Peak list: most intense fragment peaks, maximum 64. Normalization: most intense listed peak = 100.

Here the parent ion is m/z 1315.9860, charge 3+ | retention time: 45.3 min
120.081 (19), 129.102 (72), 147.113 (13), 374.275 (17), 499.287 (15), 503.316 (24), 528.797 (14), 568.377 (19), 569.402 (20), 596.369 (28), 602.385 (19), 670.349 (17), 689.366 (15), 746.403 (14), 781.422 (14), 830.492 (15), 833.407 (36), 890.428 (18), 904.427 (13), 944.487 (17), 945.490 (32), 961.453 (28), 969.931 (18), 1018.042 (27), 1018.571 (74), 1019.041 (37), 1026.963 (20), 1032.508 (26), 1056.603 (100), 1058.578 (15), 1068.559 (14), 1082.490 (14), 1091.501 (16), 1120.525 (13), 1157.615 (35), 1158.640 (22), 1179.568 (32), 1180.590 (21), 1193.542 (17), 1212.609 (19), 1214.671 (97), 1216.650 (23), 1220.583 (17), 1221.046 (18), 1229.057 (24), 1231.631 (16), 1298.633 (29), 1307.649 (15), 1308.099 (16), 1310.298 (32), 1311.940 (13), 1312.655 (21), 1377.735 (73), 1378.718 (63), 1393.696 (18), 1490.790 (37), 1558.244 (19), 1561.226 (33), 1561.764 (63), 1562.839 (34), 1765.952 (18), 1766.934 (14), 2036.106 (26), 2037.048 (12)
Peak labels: {"imm F": 120.081, "y1-18": 129.102, "y1": 147.113, "y3": 374.275, "b5": 499.287, "y4": 503.316, "y9^2": 528.797, "y5": 602.385, "b7": 670.349, "y12^2": 689.366, "y14^2": 781.422, "y7": 830.492, "b10": 945.490, "b19^2": 969.931, "y9": 1056.603, "b21-17^2": 1082.490, "y11": 1214.671, "b13": 1220.583, "prec-17^3": 1310.298, "y12": 1377.735, "y13": 1490.790, "y16": 1765.952}
Likeliest peptide: AGLKEGNFGAAFGNVDENM[Oxidation]LEGFALYGTPEEVVEKVK
Probability: 0.90
PTMs: oxidation on M19; Calculated monoisotopic mass: 3944.9142 Da; Error: +5.6 ppm; Cleavages seen: 16 of 36; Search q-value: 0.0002; Protein match: 5,10-methylenetetrahydromethanopterin reductase (mer, Q6M159); Location: 249-285; Observed mass: 3944.936 Da

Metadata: The study covers Nitratidesulfovibrio vulgaris str. Hildenborough and Methanococcus maripaludis S2. Enzyme used for proteolysis: trypsin. Measured on Orbitrap Exploris 480 (HCD).